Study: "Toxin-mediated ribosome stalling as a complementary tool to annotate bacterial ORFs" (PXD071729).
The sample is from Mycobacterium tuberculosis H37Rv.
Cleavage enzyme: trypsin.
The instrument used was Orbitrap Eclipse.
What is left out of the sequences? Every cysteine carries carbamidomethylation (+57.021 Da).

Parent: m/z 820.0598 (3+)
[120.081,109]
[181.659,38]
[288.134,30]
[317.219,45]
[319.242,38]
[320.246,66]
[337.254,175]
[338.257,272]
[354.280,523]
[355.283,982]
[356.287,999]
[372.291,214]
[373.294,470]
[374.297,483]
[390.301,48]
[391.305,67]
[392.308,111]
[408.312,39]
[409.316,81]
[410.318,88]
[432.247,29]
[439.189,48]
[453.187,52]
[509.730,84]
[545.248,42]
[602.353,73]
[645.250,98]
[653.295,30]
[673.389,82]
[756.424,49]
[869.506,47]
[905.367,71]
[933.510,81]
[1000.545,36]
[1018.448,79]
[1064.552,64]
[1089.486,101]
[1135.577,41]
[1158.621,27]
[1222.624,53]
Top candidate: SPDSSGNPYLAFSAMLM[+15.9949]AGLDGIK, probability 98%
PTMs: oxidation on M17
Monoisotopic mass: 2457.1556 Da
Mass error: +0.8 ppm
Explained intensity: 16%
Bonds covered: 11 of 23
From protein: Glutamine synthetase (glnA1, P9WN39)
Location: 369-392
Assigned peaks: [(120.081, "imm F"), (317.219, "y3"), (432.247, "y4"), (602.353, "y6"), (645.250, "b7"), (673.389, "y7"), (756.424, "y8-CH4SO"), (905.367, "b9"), (933.510, "y9"), (1018.448, "b10"), (1064.552, "y10"), (1089.486, "b11"), (1158.621, "y12-CH4SO"), (1222.624, "y12")]